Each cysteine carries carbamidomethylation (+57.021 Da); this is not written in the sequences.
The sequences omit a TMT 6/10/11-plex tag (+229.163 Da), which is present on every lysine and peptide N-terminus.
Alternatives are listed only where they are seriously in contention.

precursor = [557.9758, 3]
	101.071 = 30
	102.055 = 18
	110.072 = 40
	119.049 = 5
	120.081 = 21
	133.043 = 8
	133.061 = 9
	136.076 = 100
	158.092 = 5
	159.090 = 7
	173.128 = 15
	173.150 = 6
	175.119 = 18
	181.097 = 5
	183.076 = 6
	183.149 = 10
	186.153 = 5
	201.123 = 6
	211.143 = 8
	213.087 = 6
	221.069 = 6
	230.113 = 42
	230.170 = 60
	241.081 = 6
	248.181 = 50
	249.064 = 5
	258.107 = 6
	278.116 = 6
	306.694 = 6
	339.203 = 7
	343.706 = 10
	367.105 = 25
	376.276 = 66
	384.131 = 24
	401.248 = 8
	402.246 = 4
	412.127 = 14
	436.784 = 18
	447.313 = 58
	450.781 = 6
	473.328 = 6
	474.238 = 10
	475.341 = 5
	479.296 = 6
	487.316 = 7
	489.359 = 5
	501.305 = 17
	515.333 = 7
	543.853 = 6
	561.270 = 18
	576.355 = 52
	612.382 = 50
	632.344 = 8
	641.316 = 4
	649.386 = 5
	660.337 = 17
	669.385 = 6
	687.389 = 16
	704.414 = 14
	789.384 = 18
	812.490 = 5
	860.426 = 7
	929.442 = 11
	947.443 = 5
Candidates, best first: {"EDSVEASLPLQVR": 0.99}
Mods: only the fixed ones
Elemental formula: C69[13C]4H123N18[15N]O25
Calculated mass: 1670.9042 Da
Share of listed intensity explained: 28%
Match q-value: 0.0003
Neutral mass: 1670.906 Da
Order not shown by the fragments: E1-D2, Q11-V12
Peak labels:
- immonium Q, 101.071
- immonium E, 102.055
- y1-NH3, 158.092
- y1, 175.119
- cleaved tag, 230.170
- y5++, 306.694
- y3, 402.246
- b2, 474.238
- y4, 515.333
- b3, 561.270
- y5, 612.382
- a4, 632.344
- b4, 660.337
- b5, 789.384
- y7, 812.490
- b6, 860.426
- b7-H2O, 929.442
- b7, 947.443

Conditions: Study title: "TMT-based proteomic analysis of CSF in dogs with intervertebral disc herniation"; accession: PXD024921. The material is from Canis lupus familiaris. Conditions of this sample: material: cerebrospinal fluid; multiplexed groups: intervertebral disc herniation and healthy control, with pooled internal standard. Protease used: trypsin. Note that the instrument was Q Exactive Plus.